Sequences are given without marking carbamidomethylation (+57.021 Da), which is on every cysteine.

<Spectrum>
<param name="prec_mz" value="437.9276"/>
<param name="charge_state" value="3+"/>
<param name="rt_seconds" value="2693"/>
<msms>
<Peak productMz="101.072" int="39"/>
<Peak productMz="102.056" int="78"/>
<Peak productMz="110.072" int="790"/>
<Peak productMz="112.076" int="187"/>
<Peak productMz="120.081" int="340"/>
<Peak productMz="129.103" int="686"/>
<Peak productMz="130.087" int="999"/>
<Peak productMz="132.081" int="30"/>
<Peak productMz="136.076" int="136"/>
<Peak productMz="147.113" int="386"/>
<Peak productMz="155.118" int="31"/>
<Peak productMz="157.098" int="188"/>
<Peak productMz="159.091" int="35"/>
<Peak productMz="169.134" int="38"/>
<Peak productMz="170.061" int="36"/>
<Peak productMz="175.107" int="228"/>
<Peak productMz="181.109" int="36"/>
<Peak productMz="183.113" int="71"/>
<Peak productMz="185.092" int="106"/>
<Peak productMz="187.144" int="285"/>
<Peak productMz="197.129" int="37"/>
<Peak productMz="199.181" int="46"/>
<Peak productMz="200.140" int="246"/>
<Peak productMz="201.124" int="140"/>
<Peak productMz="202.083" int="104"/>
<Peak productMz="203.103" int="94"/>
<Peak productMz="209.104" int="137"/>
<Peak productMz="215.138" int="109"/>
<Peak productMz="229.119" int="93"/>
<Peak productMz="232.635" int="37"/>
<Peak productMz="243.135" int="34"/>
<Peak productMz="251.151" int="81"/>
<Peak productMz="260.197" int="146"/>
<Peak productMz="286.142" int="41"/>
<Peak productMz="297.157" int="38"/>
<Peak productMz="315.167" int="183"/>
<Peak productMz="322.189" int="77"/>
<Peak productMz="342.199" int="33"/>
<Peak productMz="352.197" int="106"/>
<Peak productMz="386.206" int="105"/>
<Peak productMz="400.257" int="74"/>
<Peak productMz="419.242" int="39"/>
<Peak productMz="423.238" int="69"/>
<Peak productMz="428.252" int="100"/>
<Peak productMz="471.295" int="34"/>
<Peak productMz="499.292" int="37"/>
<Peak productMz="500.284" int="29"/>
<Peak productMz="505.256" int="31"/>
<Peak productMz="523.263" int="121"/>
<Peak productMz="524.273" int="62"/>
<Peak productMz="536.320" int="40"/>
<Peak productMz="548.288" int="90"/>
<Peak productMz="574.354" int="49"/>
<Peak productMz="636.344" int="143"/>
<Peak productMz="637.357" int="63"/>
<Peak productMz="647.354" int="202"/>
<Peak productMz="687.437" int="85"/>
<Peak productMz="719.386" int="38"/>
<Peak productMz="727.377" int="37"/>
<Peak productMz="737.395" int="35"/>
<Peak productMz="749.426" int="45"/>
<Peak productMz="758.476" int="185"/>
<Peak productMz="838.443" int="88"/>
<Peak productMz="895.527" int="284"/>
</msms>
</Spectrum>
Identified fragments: y1 = 147.113, y2 = 260.197, y3 2+ = 187.144, y5 = 574.354, y6 = 687.437, y7 = 758.476, y8 = 895.527, b2 = 203.103, y1-H2O = 129.103, y1-NH3 = 130.087, b2-H2O = 185.092, b3-H2O = 286.142, a2 = 175.107, int. HA-CO = 181.109, int. LS-H2O = 183.113, int. TL-H2O = 197.129, int. LS = 201.124, int. SN = 202.083, int. HA = 209.104, int. TL = 215.138, int. LH = 251.151, int. LSN-H2O = 297.157, int. LSN = 315.167, int. LHA = 322.189, int. TLH = 352.197, int. ALSN = 386.206, int. TLHA = 423.238, int. LSNI = 428.252, imm. H = 110.072
Match: TTTLHALSNIIK (99%)
Formula: C58H102N16O18 | Bonds covered: 8 of 11 | Order taken from the database: T3-L4, S8-N9

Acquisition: Digestion of the proteins employed trypsin. Instrument of acquisition: Q Exactive.